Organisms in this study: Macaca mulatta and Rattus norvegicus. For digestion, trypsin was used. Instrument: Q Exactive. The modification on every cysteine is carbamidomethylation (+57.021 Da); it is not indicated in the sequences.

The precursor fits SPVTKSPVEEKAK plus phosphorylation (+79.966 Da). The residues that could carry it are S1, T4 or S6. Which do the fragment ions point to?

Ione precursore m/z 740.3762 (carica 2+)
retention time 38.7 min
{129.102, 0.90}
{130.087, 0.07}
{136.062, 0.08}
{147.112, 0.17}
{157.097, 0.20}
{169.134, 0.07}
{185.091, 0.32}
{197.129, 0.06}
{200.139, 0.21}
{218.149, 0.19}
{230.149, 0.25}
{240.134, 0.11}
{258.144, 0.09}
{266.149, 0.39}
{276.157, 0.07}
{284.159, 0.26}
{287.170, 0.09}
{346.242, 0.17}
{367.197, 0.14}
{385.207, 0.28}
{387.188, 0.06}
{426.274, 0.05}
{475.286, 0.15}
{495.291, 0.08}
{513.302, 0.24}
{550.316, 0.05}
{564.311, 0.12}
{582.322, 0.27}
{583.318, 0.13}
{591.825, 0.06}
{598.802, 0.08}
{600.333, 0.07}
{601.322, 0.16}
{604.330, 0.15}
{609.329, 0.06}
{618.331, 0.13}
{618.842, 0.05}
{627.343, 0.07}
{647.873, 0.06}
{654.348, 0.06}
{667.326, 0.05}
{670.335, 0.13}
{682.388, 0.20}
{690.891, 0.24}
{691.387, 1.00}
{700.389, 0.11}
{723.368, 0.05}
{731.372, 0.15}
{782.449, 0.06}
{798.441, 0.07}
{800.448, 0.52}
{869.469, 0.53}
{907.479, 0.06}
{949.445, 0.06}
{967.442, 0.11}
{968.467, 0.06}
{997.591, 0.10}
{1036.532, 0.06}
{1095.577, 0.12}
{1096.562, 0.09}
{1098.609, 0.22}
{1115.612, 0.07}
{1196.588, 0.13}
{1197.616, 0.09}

Modified at S6: SPVTKS[Phospho]PVEEKAK. What is seen for b4 at 385.207, b5 at 513.302 and y8 at 967.442 fits S6 and does not fit T4. The assignment to S6 agrees with b2 at 185.091, b3 at 284.159 and b4 at 385.207, while the assignment to S1 does not.

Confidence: 0.99
Matched peaks: 147.11 = y1 | 218.15 = y2 | 346.24 = y3 | 475.29 = y4 | 604.33 = y5 | 800.45 = y7 | 967.44 = y8 | 1196.59 = y10 | 598.80 = y10^2 | 185.09 = b2 | 284.16 = b3 | 385.21 = b4 | 513.30 = b5 | 667.33 = b12^2 | 129.10 = y1-18 | 130.09 = y1-17 | 200.14 = y2-18 | 869.47 = y8-98 | 1098.61 = y10-98 | 647.87 = y12-98^2 | 266.15 = b3-18 | 367.20 = b4-18 | 495.29 = b5-18 | 582.32 = b6-98 | 907.48 = b9-98 | 1036.53 = b10-98 | 618.33 = b12-98^2 | 157.10 = a2 | 691.39 = precursor-98^2 | 731.37 = precursor-18^2 | 169.13 = internal PV-28 | 197.13 = internal PV | 230.15 = internal TK | 240.13 = internal EK-18 | 258.14 = internal EK | 387.19 = internal EEK | 654.35 = internal PVEEKA